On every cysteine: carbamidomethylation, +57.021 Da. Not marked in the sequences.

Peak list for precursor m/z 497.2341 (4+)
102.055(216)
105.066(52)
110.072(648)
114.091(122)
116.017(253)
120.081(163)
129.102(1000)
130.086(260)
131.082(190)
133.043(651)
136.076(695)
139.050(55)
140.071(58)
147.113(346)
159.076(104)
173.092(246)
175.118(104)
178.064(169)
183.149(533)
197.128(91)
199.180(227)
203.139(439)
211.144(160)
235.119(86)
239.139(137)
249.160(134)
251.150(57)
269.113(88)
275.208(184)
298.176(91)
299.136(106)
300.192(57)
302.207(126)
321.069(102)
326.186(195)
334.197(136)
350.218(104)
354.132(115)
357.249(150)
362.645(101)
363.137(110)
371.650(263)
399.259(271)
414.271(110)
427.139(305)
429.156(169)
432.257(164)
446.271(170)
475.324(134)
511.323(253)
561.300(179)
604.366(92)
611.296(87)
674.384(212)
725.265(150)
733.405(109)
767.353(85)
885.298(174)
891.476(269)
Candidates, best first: {"CEHPNSCPLSAEESIKK": "confident"}
Chemical formula: C81H132N24O30S2 | Matched intensity: 41% | Bond coverage: 9 of 16 | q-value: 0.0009 | Species: Equus caballus | Order taken from the database: C1-H3, P4-S6, P8-L9, S10-A11, S14-I15
Fragment matches:
102.055 imm(E)
110.072 imm(H)
129.102 y1-H2O
130.086 y1-NH3
133.043 a1
147.113 y1
275.208 y2
298.176 int. PLS
299.136 int. PNS
354.132 b6-H2O^2
363.137 b6^2
427.139 b3
475.324 y4
604.366 y5
725.265 b6
733.405 y6
885.298 b7
891.476 y8

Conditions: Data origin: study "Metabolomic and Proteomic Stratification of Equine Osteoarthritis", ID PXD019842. Sample organism: Equus caballus. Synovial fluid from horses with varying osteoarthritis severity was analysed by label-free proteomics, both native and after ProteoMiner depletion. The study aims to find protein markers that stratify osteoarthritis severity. Sample details: material: synovial fluid; extract: ProteoMiner depleted. Proteolytic enzyme: trypsin. Analysis was carried out on Q Exactive.